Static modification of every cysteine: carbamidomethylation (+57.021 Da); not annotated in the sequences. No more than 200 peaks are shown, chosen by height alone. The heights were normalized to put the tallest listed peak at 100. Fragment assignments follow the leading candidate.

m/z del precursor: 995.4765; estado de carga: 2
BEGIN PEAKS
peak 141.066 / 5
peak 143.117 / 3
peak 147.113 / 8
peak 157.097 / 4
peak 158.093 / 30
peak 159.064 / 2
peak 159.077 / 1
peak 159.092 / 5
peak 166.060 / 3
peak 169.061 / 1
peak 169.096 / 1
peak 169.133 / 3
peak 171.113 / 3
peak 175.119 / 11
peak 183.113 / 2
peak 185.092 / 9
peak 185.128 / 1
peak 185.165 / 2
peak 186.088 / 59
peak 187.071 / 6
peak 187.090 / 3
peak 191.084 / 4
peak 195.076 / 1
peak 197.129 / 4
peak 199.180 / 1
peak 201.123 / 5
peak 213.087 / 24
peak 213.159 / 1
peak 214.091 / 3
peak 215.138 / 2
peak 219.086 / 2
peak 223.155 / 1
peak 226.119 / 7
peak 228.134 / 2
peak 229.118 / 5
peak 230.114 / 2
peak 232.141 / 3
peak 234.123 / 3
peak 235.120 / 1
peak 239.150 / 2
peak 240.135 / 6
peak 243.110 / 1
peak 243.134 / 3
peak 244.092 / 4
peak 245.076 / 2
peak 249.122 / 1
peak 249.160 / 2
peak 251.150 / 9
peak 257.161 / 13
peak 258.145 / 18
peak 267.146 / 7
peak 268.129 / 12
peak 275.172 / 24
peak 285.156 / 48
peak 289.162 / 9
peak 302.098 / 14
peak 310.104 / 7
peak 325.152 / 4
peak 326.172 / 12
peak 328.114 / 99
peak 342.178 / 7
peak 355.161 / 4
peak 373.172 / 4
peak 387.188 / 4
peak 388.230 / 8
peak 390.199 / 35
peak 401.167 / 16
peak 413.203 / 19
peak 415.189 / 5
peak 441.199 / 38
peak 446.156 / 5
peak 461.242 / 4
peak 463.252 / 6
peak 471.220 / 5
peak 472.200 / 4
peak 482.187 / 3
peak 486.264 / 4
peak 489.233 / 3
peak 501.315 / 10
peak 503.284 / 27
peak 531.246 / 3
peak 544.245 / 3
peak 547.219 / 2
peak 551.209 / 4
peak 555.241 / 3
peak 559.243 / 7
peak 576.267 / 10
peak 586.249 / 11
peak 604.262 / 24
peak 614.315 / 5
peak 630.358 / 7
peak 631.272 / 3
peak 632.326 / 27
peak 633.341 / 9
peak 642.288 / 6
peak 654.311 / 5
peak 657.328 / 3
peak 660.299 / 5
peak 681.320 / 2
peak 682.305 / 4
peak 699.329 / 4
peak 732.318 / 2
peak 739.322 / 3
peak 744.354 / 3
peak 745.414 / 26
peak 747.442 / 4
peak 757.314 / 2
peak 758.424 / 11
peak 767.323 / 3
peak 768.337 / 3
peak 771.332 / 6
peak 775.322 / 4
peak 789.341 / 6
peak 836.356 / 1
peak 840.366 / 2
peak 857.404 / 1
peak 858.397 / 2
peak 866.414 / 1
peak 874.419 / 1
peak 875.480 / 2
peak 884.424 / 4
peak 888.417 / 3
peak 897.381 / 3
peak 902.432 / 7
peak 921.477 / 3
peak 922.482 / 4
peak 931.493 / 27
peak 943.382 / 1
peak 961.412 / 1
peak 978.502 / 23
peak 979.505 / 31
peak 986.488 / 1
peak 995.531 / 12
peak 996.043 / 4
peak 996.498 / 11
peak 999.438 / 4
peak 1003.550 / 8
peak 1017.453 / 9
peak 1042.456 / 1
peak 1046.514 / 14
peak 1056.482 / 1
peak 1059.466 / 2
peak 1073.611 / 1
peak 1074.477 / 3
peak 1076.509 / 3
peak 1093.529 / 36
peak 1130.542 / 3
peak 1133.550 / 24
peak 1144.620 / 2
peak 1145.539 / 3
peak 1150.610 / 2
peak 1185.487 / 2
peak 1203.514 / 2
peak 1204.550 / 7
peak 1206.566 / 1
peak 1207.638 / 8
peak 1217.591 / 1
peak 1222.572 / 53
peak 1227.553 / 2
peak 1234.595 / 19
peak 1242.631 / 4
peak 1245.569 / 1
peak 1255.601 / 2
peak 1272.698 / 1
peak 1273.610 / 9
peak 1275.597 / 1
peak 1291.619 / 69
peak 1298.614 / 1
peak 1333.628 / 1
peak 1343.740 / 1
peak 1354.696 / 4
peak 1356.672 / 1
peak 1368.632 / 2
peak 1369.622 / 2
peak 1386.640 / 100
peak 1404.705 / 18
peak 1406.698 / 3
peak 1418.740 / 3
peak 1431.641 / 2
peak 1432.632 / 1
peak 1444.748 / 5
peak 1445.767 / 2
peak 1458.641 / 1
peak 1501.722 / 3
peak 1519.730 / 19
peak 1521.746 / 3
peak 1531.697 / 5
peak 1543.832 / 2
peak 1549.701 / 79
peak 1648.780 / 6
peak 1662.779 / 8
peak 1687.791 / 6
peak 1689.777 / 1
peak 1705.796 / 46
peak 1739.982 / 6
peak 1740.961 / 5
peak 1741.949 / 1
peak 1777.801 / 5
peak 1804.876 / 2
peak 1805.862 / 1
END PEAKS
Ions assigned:
y1 +K 147.11
y2 +Q 275.17
y3 +D 390.20
y4 +I 503.28
y5 +E 632.33
y6 +L 745.41
y7 +W 931.49
y8 +D 1046.51
y9 +S 1133.55
y10 +T 1234.60
y11 +G 1291.62
y12 +L 1404.71
y13 +D 1519.73
y14 +E 1648.78
y15 +G 1705.80
y16 +V 1804.88
b2 +NA 186.09
b3 +V 285.16
b4 +G 342.18
b5 +E 471.22
b6 +D 586.25
b7 +L 699.33
b9 +GT 857.40
b11 +SD 1059.47
y2-NH3 258.15
y3-NH3 373.17
y5-H2O 614.32
y11-H2O 1273.61
y13-H2O 1501.72
y15-H2O 1687.79
b2-NH3 169.06
b3-H2O 267.15
b3-NH3 268.13
b4-NH3 325.15
b7-H2O 681.32
b7-NH3 682.31
b8-NH3 739.32
a2 158.09
a3 257.16
int GT-H2O 141.07
int AV-CO 143.12
int VG 157.10
int GT 159.08
int AV 171.11
int GE 187.07
int DL-CO 201.12
int LE-CO 215.14
int AVG 228.13
int DL 229.12
int LE 243.13
int DQ 244.09
int ED 245.08
int GED 302.10
int DLGT 387.19
int VGED 401.17
int DWLE 544.25
immonium W 159.09
b2 isotope 187.09
Top candidate: NAVGEDLGTSDWLEIDQK
Reliability: 99%
Elemental formula: C85H132N22O33
Monoisotopic mass: 1988.9327 Da
Backbone bonds with an ion: 16 of 17
Protein match: Enoyl-CoA hydratase 1 (SRIMR7_32880, A0ABY3Z9X7)
Protein positions: 15-32
Neutral mass: 1988.938 Da

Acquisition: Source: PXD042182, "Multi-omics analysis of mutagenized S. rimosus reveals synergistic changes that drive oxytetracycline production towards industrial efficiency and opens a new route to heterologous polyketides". Sample source (organism): Streptomyces rimosus subsp. rimosus. Sample details: material: cells. Protein digestion was performed with trypsin. The peptides were measured on Q Exactive HF. Charge deconvolution was applied to those fragments whose charge was readable.